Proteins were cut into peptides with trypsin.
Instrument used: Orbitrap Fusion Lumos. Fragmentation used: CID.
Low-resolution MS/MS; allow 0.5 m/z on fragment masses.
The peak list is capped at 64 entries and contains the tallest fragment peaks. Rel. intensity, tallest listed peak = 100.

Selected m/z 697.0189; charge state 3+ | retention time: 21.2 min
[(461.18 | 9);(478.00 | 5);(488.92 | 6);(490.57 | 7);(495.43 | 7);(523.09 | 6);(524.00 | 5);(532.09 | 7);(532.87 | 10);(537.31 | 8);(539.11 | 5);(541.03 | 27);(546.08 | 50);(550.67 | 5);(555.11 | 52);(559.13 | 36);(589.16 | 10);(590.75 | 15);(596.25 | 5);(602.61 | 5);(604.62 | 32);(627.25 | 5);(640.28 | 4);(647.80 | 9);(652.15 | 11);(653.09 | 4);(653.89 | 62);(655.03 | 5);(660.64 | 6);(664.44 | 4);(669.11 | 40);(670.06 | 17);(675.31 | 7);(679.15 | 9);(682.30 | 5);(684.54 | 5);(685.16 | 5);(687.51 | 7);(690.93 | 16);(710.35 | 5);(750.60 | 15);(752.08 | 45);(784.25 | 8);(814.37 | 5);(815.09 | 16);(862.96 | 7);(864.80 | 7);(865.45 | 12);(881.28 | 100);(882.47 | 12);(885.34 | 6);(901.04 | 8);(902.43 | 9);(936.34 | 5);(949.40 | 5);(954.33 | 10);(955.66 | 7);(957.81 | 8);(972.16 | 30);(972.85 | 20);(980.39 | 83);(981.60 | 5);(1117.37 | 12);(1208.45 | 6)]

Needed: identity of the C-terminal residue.
The residue is arginine (R).

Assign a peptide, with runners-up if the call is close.
1) ERGITINTSHVEYQTANR (near certain)

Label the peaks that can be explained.
461.18 is y_4 | 546.08 is b_10-H2O++ | 555.11 is b_10++ | 559.13 is y_9++ | 589.16 is y_5 | 602.61 is y_10++ | 604.62 is b_11++ | 652.15 is b_6-H2O | 669.11 is b_12++ | 690.93 is p-H2O+++ | 710.35 is y_12++ | 750.60 is b_13++ | 752.08 is y_6 | 784.25 is b_7 | 815.09 is b_14++ | 865.45 is b_15++ | 881.28 is y_7 | 882.47 is y_7 iso1 | 885.34 is b_8 | 901.04 is b_16++ | 902.43 is y_16++ | 954.33 is b_9-H2O | 957.81 is b_17++ | 972.16 is b_9 or y_17-NH3++ | 980.39 is y_8 | 1117.37 is y_9 | 1208.45 is b_11

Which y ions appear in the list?
y4, y5, y6, y7, y8, y9, y10, y12 and y16.

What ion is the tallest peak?
m/z 881.28 is assigned as y_7, that is, the last 7 residues (EYQTANR), charge 1+.

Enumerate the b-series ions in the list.
b7, b8, b10, b11, b12, b13, b14, b15, b16 and b17.